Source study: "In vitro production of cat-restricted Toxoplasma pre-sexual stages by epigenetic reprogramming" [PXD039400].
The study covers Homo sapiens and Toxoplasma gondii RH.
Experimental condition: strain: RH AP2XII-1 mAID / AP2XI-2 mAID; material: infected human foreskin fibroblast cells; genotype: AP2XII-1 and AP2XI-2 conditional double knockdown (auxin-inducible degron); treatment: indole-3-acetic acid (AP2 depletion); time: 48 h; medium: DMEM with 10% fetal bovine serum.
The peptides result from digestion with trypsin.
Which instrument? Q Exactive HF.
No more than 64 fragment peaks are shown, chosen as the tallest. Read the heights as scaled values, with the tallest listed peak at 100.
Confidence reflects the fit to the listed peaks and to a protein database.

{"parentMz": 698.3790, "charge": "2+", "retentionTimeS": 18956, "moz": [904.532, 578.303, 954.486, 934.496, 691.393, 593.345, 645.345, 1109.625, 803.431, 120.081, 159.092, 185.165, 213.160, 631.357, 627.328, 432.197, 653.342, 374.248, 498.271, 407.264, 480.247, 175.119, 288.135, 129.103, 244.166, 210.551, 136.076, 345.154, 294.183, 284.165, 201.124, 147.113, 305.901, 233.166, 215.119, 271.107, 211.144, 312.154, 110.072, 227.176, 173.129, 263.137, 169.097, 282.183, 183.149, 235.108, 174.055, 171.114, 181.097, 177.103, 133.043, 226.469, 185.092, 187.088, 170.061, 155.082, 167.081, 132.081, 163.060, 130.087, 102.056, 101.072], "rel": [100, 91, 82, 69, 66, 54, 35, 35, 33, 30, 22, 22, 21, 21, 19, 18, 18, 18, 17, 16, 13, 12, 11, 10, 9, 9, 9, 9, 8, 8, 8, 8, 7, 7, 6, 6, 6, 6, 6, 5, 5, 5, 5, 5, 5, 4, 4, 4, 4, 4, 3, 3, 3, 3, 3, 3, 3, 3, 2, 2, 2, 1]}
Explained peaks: y1 +K (147.113) | y3 +FI (407.264) | y4 +W (593.345) | y7 +PTI (904.532) | b2 +WT (288.135) | b3 +G (345.154) | y1-H2O (129.103) | y1-NH3 (130.087) | int. PTIW (498.271) | int. PTIWF (645.345) | imm(F) (120.081) | imm(W) (159.092)
Interpretation: WTGFPTIWFIK - 0.99
Elemental formula: C73H98N14O14
Calculated mass: 1394.7387 Da
Precursor mass error: +3.4 ppm
Intensity explained: 31%
Bond coverage: 6 of 10
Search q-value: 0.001
Observed mass: 1394.743 Da